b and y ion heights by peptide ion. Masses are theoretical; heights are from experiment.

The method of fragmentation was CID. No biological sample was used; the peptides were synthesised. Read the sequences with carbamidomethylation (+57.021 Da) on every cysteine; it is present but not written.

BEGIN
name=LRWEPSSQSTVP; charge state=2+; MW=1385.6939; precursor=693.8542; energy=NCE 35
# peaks
215.139 1 = y2
270.192 1 = b2
316.187 1 = y3
385.203 1 = b6^2
403.219 3 = y4
531.277 1 = y5
536.265 3 = b9^2
585.314 4 = b4
586.788 10 = b10^2
618.309 14 = y6
636.323 100 = b11^2
637.312 6 = y11^2
682.367 3 = b5
705.341 1 = y7
769.399 1 = b6
802.394 2 = y8
856.431 1 = b7
931.437 1 = y9
984.490 1 = b8
1071.522 1 = b9
1117.516 1 = y10
1172.569 3 = b10
1271.638 10 = b11
END

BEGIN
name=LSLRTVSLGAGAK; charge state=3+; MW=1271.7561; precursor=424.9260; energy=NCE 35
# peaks
138.089 1 = y3^2
147.113 1 = y1
201.123 13 = b2
202.119 2 = y5^2
218.150 1 = y2
235.658 1 = b4^2
258.661 4 = y6^2
275.171 3 = y3
286.182 1 = b5^2
302.177 7 = y7^2
314.207 1 = b3
335.716 22 = b6^2
346.208 4 = y4
351.711 1 = y8^2
379.232 5 = b7^2
402.235 1 = y9^2
403.230 37 = y5
435.774 7 = b8^2
464.285 2 = b9^2
470.309 5 = b4
480.285 5 = y10^2
499.803 1 = b10^2
516.314 10 = y6
528.314 5 = b11^2
536.827 100 = y11^2
563.833 1 = b12^2
571.356 9 = b5
580.343 52 = y12^2
603.346 40 = y7
670.425 9 = b6
702.414 1 = y8
757.457 7 = b7
803.462 1 = y9
870.541 1 = b8
927.562 1 = b9
998.599 1 = b10
END

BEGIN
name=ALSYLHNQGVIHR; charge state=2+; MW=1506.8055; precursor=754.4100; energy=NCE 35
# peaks
272.160 2 = b3
312.178 11 = y2
343.187 1 = b6^2
355.209 1 = y6^2
400.208 1 = b7^2
412.230 1 = y7^2
425.262 24 = y3
435.224 6 = b4
464.238 1 = b8^2
480.760 27 = y8^2
524.330 5 = y4
537.302 16 = y9^2
542.283 1 = b10^2
548.308 4 = b5
581.352 27 = y5
598.825 1 = b11^2
618.833 20 = y10^2
662.349 49 = y11^2
667.354 7 = b12^2
685.367 22 = b6
709.410 25 = y6
718.891 6 = y12^2
799.410 11 = b7
823.453 75 = y7
927.468 12 = b8
960.512 100 = y8
984.490 5 = b9
1073.596 23 = y9
1083.558 23 = b10
1196.642 16 = b11
1236.660 4 = y10
1323.692 5 = y11
1333.701 16 = b12
1436.776 1 = y12
END

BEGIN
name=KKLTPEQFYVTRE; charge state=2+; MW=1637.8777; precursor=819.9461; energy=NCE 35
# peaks
257.197 4 = b2
304.162 1 = y2
349.216 1 = b6^2
370.281 5 = b3
405.209 5 = y3
413.245 4 = b7^2
471.329 16 = b4
504.278 6 = y4
536.259 1 = y8^2
568.311 1 = b9^2
568.382 1 = b5
584.785 4 = y9^2
617.845 2 = b10^2
635.309 4 = y10^2
667.341 8 = y5
668.369 4 = b11^2
697.424 6 = b6
746.420 30 = b12^2
755.899 100 = y12^2
814.409 2 = y6
825.483 1 = b7
END

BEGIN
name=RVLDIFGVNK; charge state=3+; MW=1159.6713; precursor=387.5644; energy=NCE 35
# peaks
131.081 4 = y2^2
147.113 10 = y1
185.134 3 = b3^2
209.126 3 = y4^2
256.177 25 = b2
261.156 5 = y2
282.661 70 = y5^2
299.190 13 = b5^2
339.203 7 = y6^2
360.224 27 = y3
369.261 100 = b3
372.724 55 = b6^2
396.716 1 = y7^2
401.235 10 = b7^2
417.246 74 = y4
450.769 8 = b8^2
453.258 2 = y8^2
484.288 31 = b4
502.792 8 = y9^2
507.790 3 = b9^2
564.314 32 = y5
597.372 64 = b5
677.398 12 = y6
744.440 1 = b6
801.462 1 = b7
END

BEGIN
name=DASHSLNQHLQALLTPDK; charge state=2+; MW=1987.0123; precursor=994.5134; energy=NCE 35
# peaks
359.193 55 = y3
411.162 10 = b4
460.240 48 = y4
498.194 13 = b5
552.265 4 = b10^2
568.327 1 = y10^2
573.324 18 = y5
611.278 12 = b6
616.294 8 = b11^2
632.356 1 = y11^2
651.813 21 = b12^2
686.408 28 = y6
689.378 3 = y12^2
708.355 38 = b13^2
725.321 14 = b7
745.920 1 = y13^2
757.445 28 = y7
764.897 17 = b14^2
789.436 23 = y14^2
815.421 35 = b15^2
853.380 30 = b8
857.965 57 = y15^2
863.947 11 = b16^2
885.504 38 = y8
901.481 34 = y16^2
921.461 51 = b17^2
937.000 100 = y17^2
998.588 5 = y9
1103.523 39 = b10
1135.647 43 = y10
1231.581 32 = b11
1263.706 19 = y11
1302.619 38 = b12
1377.749 53 = y12
1415.703 44 = b13
1490.833 28 = y13
1528.787 75 = b14
1577.865 29 = y14
1629.834 41 = b15
1714.923 1 = y15
1726.887 1 = b16
1801.956 1 = y16
1841.914 2 = b17
END

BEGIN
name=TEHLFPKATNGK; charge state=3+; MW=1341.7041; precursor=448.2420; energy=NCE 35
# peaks
147.113 2 = y1
204.134 3 = y2
210.116 1 = y4^2
231.098 16 = b2
241.124 1 = b4^2
309.682 3 = y6^2
314.658 1 = b5^2
318.177 2 = y3
358.208 22 = y7^2
363.184 2 = b6^2
368.156 9 = b3
419.225 8 = y4
427.232 15 = b7^2
431.743 16 = y8^2
462.751 1 = b8^2
481.241 7 = b4
488.285 23 = y9^2
490.262 23 = y5
556.814 100 = y10^2
570.296 3 = b10^2
598.807 5 = b11^2
618.357 4 = y6
621.336 19 = y11^2
628.309 14 = b5
715.410 9 = y7
725.362 3 = b6
853.457 1 = b7
862.478 9 = y8
924.494 1 = b8
975.562 1 = y9
1025.542 1 = b9
END

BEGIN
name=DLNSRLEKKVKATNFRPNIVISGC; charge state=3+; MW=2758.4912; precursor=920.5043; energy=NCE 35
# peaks
323.102 7 = y3
343.161 1 = b3
350.193 1 = b6^2
414.714 1 = b7^2
430.193 1 = b4
436.186 6 = y4
478.762 1 = b8^2
508.271 1 = y9^2
535.254 5 = y5
542.809 10 = b9^2
581.805 1 = y10^2
586.294 3 = b5
592.343 13 = b10^2
648.339 2 = y6
656.391 15 = b11^2
689.351 4 = y12^2
691.909 15 = b12^2
699.378 7 = b6
742.433 37 = b13^2
762.381 6 = y7
799.455 9 = b14^2
828.421 22 = b7
838.451 7 = y15^2
859.434 17 = y8
872.989 11 = b15^2
902.499 74 = y16^2
951.039 14 = b16^2
956.516 17 = b8
966.546 11 = y17^2
999.566 3 = b17^2
1015.535 7 = y9
1031.067 5 = y18^2
1056.587 12 = b18^2
1084.611 11 = b9
1087.609 3 = y19^2
1113.129 25 = b19^2
1162.663 82 = b20^2
1165.660 3 = y20^2
1183.679 5 = b10
1219.206 100 = b21^2
1262.722 7 = b22^2
1266.197 3 = y22^2
1276.647 8 = y11
1291.232 39 = b23^2
1311.774 1 = b11
1322.739 1 = y23^2
1377.694 10 = y12
1382.811 1 = b12
1448.731 11 = y13
1483.859 1 = b13
1576.826 4 = y14
1597.902 1 = b14
END

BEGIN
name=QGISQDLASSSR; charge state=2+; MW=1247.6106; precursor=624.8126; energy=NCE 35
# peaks
175.119 1 = y1
186.087 2 = b2
262.151 29 = y2
299.171 29 = b3
349.183 39 = y3
368.185 7 = y7^2
386.203 8 = b4
432.215 7 = y8^2
436.215 100 = y4
475.731 33 = y9^2
507.252 100 = y5
514.262 6 = b5
532.273 8 = y10^2
560.783 29 = y11^2
620.336 25 = y6
629.289 4 = b6
735.363 85 = y7
742.373 8 = b7
813.410 9 = b8
863.422 33 = y8
900.442 7 = b9
950.454 77 = y9
987.474 6 = b10
1063.538 7 = y10
1074.506 3 = b11
1120.559 7 = y11
END

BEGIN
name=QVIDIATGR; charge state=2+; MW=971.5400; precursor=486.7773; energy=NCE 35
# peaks
175.119 3 = y1
202.616 1 = y4^2
228.134 9 = b2
232.140 12 = y2
259.158 1 = y5^2
333.188 28 = y3
341.218 5 = b3
373.214 18 = y7^2
404.225 100 = y4
422.748 2 = y8^2
456.245 5 = b4
517.309 17 = y5
569.329 4 = b5
632.336 27 = y6
640.366 2 = b6
741.414 1 = b7
745.420 31 = y7
798.436 2 = b8
844.489 1 = y8
END

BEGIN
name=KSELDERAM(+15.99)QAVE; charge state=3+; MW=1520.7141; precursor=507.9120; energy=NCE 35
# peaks
148.060 9 = y1
173.092 1 = b3^2
216.134 1 = b2
247.129 6 = y2
287.148 1 = b5^2
318.166 1 = y3
345.177 1 = b3
429.719 1 = b7^2
446.225 1 = y4
458.261 1 = b4
465.238 1 = b8^2
475.224 1 = y8^2
532.737 1 = y9^2
538.756 4 = b9^2
573.288 2 = b5
589.280 3 = y10^2
593.260 1 = y5
602.785 7 = b10^2
638.304 48 = b11^2
664.297 1 = y6
687.838 100 = b12^2
697.317 3 = y12^2
702.330 1 = b6
820.398 1 = y7
858.432 1 = b7
929.469 1 = b8
949.441 1 = y8
1076.504 1 = b9
END